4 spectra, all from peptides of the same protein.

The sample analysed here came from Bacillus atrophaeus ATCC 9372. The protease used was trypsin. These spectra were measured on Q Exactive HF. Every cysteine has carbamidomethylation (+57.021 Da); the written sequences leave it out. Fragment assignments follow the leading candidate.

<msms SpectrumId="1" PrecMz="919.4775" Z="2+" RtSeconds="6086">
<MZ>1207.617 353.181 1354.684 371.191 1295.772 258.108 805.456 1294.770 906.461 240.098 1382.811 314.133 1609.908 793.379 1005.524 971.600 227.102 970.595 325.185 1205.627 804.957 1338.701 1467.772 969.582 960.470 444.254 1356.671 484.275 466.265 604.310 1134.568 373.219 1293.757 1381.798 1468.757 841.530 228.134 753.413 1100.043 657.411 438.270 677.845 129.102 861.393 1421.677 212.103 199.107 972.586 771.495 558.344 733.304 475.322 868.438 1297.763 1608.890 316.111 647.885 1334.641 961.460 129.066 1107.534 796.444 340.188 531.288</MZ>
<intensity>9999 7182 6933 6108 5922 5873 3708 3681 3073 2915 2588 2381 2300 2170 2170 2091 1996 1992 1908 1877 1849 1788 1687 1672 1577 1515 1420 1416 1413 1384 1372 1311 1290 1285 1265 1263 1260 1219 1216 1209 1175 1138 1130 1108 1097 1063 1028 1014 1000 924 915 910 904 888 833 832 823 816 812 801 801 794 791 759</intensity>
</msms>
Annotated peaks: 129.102 = y1-H2O | 240.098 = b2-H2O | 258.108 = b2 | 340.188 = PEI internal | 353.181 = b3-H2O | 371.191 = b3 | 466.265 = b4-H2O | 475.322 = y4 | 484.275 = b4 | 604.310 = y10²⁺ | 677.845 = y11²⁺ | 733.304 = PEIDYD internal | 753.413 = y6 | 868.438 = y7 | 1207.617 = y10 | 1354.684 = y11 | 1467.772 = y12
Proposed peptide: EQLIFPEIDYDKVTK (0.90)
Likely co-fragmented peptide: MTGESEAEVIFDEQVR [z=2] - 531.288 = y4 | 793.379 = y6 | 906.461 = y7 | 1134.568 = y9 | 1421.677 = y12

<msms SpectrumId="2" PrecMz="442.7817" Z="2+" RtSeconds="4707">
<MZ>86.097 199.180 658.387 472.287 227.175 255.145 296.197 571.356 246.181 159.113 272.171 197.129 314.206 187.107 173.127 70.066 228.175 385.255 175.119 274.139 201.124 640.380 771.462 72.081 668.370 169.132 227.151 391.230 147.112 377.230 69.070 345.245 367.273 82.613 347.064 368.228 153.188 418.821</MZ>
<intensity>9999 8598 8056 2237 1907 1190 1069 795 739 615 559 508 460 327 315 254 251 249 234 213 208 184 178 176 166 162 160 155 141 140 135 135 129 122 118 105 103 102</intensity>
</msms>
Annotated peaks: 70.066 = imm P | 72.081 = imm V | 86.097 = imm L/I | 159.113 = SV-CO internal | 173.127 = IS-CO internal | 175.119 = y1 | 187.107 = SV internal | 199.180 = a2 | 201.124 = IS internal | 227.175 = b2 | 255.145 = y2-NH3 | 272.171 = y2 | 274.139 = SVS internal | 296.197 = b3-H2O | 314.206 = b3 | 368.228 = y3-NH3 | 377.230 = y7-H2O²⁺ | 385.255 = y3 | 472.287 = y4 | 571.356 = y5 | 640.380 = y6-H2O | 658.387 = y6
Proposed peptide: LISVSLPR (0.99)

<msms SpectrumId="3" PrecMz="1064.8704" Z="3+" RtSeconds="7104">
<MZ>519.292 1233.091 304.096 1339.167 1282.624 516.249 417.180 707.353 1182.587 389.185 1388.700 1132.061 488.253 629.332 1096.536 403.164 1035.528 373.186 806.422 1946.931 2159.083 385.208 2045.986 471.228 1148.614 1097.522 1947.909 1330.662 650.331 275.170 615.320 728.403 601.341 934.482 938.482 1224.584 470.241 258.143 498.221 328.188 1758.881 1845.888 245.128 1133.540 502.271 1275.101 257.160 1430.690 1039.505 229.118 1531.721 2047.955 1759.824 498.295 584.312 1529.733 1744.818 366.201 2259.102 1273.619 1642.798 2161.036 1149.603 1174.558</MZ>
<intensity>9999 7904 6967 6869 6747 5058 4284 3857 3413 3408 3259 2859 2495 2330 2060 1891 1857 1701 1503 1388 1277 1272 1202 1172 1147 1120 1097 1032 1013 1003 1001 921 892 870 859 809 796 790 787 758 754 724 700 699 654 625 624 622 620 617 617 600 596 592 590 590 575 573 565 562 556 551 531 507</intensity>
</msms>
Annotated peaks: 229.118 = DI internal | 245.128 = PF internal | 257.160 = y2-H2O | 258.143 = y2-NH3 | 275.170 = y2 | 304.096 = b3 | 328.188 = DIV internal | 373.186 = PFQ internal | 389.185 = a4 | 417.180 = b4 | 488.253 = a5 | 502.271 = y4-NH3 | 516.249 = b5 | 519.292 = y4 | 601.341 = a6 | 629.332 = b6 | 650.331 = y5 | 707.353 = y6 | 728.403 = b7 | 806.422 = y7 | 934.482 = y8 | 938.482 = y16²⁺ | 1035.528 = y9 | 1039.505 = y18²⁺ | 1096.536 = y19²⁺ | 1132.061 = y20²⁺ | 1148.614 = y10 | 1182.587 = y21²⁺ | 1224.584 = y22-NH3²⁺ | 1233.091 = y22²⁺ | 1273.619 = y23-H2O²⁺ | 1282.624 = y23²⁺ | 1330.662 = y24-NH3²⁺ | 1339.167 = y24²⁺ | 1388.700 = y25²⁺ | 2259.102 = b21
Proposed peptide: GMDIVIVTTANSDEEARELLTQVGMPFQK (0.99)

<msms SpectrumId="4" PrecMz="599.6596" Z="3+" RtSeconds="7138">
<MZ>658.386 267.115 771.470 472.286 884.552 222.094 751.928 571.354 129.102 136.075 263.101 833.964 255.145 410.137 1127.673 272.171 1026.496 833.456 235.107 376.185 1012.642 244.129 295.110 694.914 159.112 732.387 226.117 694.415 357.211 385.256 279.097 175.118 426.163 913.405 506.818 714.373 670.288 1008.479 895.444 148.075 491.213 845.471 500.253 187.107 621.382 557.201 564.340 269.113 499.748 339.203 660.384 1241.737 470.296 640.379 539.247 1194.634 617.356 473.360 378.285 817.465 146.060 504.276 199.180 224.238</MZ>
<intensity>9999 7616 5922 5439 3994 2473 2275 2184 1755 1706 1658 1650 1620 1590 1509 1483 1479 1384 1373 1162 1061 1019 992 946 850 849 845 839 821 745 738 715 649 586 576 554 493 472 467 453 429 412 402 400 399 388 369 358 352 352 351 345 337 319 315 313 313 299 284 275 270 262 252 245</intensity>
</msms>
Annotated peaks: 136.075 = imm Y | 159.112 = SV-CO internal | 175.118 = y1 | 187.107 = SV internal | 235.107 = DF-CO internal | 244.129 = DK internal | 255.145 = y2-NH3 | 263.101 = DF internal | 267.115 = a2 | 272.171 = y2 | 279.097 = YD internal | 295.110 = b2 | 357.211 = LDK internal | 376.185 = DFL internal | 385.256 = y3 | 410.137 = b3 | 426.163 = YDF internal | 470.296 = LDKL internal | 472.286 = y4 | 491.213 = DFLD internal | 504.276 = FLDK internal | 539.247 = YDFL internal | 557.201 = b4 | 564.340 = y10²⁺ | 571.354 = y5 | 640.379 = y6-H2O | 658.386 = y6 | 670.288 = b5 | 694.415 = y12²⁺ | 694.914 = y12²⁺ 13C | 751.928 = y13²⁺ | 771.470 = y7 | 833.456 = y14²⁺ | 833.964 = y14²⁺ 13C | 884.552 = y8 | 913.405 = b7 | 1008.479 = b8-H2O | 1012.642 = y9 | 1026.496 = b8 | 1127.673 = y10
Proposed peptide: MYDFLDKLISVSLPR (0.99)

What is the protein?
Large ribosomal subunit protein uL5 (rplE, A0ABM5M3M0).

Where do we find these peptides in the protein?
MYDFLDKLISVSLPR (96-110), LISVSLPR (103-110), EQLIFPEIDYDKVTK (134-148), GMDIVIVTTANSDEEARELLTQVGMPFQK (151-179).

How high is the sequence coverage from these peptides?
Coverage by residue: 59 of 179 (33%).